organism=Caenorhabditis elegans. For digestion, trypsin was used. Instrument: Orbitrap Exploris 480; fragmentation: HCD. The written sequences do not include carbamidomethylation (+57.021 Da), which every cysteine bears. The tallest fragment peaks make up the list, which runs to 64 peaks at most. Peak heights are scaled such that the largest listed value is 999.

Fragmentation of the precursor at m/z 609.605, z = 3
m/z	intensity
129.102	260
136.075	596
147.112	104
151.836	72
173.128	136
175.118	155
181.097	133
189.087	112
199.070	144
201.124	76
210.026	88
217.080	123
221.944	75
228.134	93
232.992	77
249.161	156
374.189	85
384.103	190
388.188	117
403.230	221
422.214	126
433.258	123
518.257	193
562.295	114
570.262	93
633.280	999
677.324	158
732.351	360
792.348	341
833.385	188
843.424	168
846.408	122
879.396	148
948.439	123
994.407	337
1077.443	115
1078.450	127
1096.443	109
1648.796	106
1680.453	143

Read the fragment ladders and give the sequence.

The neutral mass is 1825.793 Da for the 3+ precursor at m/z 609.605.

For the y series, read from the C-terminus and start from water plus a proton (19.018):
y1 175.118: +156.100 = R
y3 403.230: +228.112 = maybe D + L/I, or E + V, or M + P; order not shown
y4 518.257: +115.027 = D
y5 633.280: +115.023 = D
y6 732.351: +99.071 = V
y7 833.385: +101.034 = T
Between the last y ion and the whole peptide (MH+): 993.42 = unidentified residues

b series, N-terminal end first, starting from the mass of a proton (1.007):
b ion 433.258: +432.251 = unidentified residues
b ion 562.295: +129.037 = E
b ion 677.324: +115.029 = D
b ion 792.348: +115.024 = D
b ion 879.396: +87.048 = S
b ion 994.407: +115.011 = D

Reading, N- to C-terminus: (432.251 Da)EDDSDTVDD(228.112 Da)R (unresolved stretches are given as masses).

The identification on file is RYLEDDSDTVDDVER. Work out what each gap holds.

432.251 Da is RYL, whose residues add up to 432.249.
228.112 Da is VE, whose residues add up to 228.111.
Its calculated mass is 1825.797 Da, and the precursor gives 1825.793.

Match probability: 0.99
Fragment assignments: 633.280 -> y5 | 136.075 -> immonium Y | 732.351 -> y6 | 792.348 -> b6 | 994.407 -> b8 | 403.230 -> y3 | 518.257 -> y4 | 833.385 -> y7 | 677.324 -> b5 | 175.118 -> y1 | 879.396 -> b7 | 199.070 -> internal DT-H2O | 173.128 -> internal TV-CO | 1078.450 -> b9-NH3 | 948.439 -> y8 | 433.258 -> b3 | 217.080 -> internal DT | 1077.443 -> b9-H2O | 562.295 -> b4 | 189.087 -> internal DT-CO | 201.124 -> internal TV